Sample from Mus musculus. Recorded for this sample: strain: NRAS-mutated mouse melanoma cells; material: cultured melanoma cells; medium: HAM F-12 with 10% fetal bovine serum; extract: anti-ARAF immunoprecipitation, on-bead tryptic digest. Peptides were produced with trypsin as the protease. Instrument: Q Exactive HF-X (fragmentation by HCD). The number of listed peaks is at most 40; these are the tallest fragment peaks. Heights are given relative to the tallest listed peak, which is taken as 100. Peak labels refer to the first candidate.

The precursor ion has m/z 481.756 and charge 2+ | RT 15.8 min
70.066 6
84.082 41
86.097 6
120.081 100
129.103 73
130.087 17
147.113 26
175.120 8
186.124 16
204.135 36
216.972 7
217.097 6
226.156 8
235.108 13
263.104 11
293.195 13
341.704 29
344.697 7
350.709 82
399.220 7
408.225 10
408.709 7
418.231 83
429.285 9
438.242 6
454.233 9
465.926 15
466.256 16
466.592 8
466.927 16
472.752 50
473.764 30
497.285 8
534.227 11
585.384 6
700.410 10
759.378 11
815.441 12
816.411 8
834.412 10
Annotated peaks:
y1	147.113
y2	204.135
y4	429.285
y5	585.384
y5++	293.195
y6	700.410
y6++	350.709
y7	815.441
y7++	408.225
b2	263.104
b4	534.227
b6	759.378
b7	816.411
b7++	408.709
y1-H2O	129.103
y1-NH3	130.087
y2-H2O	186.124
y6-H2O++	341.704
y7-H2O++	399.220
a2	235.108
prec-H2O++	472.752
internal PK	226.156
internal DRPK	497.285
imm. P	70.066
imm. K-NH3	84.082
imm. F	120.081
Leading candidate: FDDRPKGK
Assignment confidence: 0.99
Monoisotopic mass: 961.4981 Da | Cleavages seen: 6 of 7 | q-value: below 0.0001 | Protein: FMR1-interacting protein NUFIP2 (Nufip2, Q5F2E7) | Location: 315-322 | Residues whose order the peaks leave open: P5-K6